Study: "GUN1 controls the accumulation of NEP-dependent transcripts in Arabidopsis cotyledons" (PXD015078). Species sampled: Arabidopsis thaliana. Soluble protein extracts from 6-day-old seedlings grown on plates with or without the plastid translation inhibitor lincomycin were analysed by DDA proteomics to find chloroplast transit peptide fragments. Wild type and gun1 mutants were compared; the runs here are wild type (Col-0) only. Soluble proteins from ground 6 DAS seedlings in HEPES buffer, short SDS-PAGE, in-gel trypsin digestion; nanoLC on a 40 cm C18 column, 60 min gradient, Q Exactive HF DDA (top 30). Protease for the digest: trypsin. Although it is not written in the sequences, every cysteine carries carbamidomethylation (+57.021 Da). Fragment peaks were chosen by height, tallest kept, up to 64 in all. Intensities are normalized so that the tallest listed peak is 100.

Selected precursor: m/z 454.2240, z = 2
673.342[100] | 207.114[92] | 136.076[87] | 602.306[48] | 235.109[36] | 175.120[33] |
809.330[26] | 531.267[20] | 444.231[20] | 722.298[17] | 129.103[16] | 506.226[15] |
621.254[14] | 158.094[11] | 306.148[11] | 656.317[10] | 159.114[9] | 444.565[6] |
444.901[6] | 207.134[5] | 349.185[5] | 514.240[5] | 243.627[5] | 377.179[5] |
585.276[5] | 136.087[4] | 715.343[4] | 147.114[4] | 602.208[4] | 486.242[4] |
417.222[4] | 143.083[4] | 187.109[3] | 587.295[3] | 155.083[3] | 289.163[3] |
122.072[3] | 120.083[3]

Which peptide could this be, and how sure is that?
1) AYAANQNR: 99%

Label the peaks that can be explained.
175.12 (y1), 289.16 (y2), 417.22 (y3), 531.27 (y4), 602.31 (y5), 673.34 (y6), 235.11 (b2), 306.15 (b3), 377.18 (b4), 158.09 (y1-NH3), 514.24 (y4-NH3), 585.28 (y5-NH3), 656.32 (y6-NH3), 207.11 (a2), 143.08 (internal AA), 136.08 (Y immonium)

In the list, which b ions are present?
b2, b3 and b4.

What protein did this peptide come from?
Ubiquitin C-terminal hydrolase 12 (UBP12, Q9FPT1), residues 1098 to 1105; it is shared, with other genes numbering 6.

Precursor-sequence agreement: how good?
Error in ppm: +2.9 (calculated m/z 454.2227).